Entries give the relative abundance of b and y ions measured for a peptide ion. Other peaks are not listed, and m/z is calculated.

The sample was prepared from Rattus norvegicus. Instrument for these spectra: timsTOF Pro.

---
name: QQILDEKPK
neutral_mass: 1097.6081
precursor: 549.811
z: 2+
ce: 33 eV
peak_mz: [244.166, 257.124, 372.261, 501.303, 598.320, 616.330, 727.362, 729.414, 842.498, 855.457, 952.510, 970.557]
abundance: [406, 563, 751, 443, 233, 315, 278, 999, 729, 376, 346, 473]
assignment: ["y2", "b2", "y3", "y4", "b5", "y5", "b6", "y6", "y7", "b7", "b8", "y8"]

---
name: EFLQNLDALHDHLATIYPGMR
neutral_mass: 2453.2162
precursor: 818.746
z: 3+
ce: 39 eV
peak_mz: [277.118, 390.202, 460.234, 518.261, 579.808, 623.297, 632.304, 637.322, 705.851, 717.344, 736.381, 745.388, 762.393, 773.886, 797.912, 809.405, 837.429, 855.425, 860.415, 908.466, 911.967, 916.471, 968.989, 1021.550, 1033.018, 1089.560, 1273.636, 1410.695, 1433.681]
abundance: [675, 496, 443, 701, 569, 463, 318, 695, 609, 886, 152, 146, 463, 417, 576, 331, 165, 867, 999, 688, 807, 404, 807, 463, 384, 470, 324, 172, 423]
assignment: ["b2", "b3", "y4", "b4", "y10^2", "y5", "b5", "y11^2", "y12^2", "b12^2", "y6", "b6", "y13^2", "b13^2", "y14^2", "b14^2", "y7", "y15^2", "b7", "y8", "y16^2", "b16^2", "y17^2", "y9", "y18^2", "y19^2", "y11", "y12", "b12"]

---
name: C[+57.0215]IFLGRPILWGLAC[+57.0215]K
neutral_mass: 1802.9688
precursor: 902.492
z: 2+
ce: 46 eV
peak_mz: [307.143, 378.181, 548.286, 734.365, 747.397, 847.449, 957.534, 1070.618, 1256.697, 1270.709, 1313.719, 1426.803]
abundance: [250, 455, 196, 375, 473, 847, 999, 419, 366, 455, 178, 277]
assignment: ["y2", "y3", "y5", "y6", "b6", "y7", "b8", "b9", "b10", "y11", "b11", "b12"]

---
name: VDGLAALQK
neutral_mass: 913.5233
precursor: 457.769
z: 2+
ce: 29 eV
peak_mz: [272.124, 275.171, 388.255, 459.293, 530.330, 643.414, 700.435, 815.462]
abundance: [396, 810, 423, 225, 999, 657, 999, 954]
assignment: ["b3", "y2", "y3", "y4", "y5", "y6", "y7", "y8"]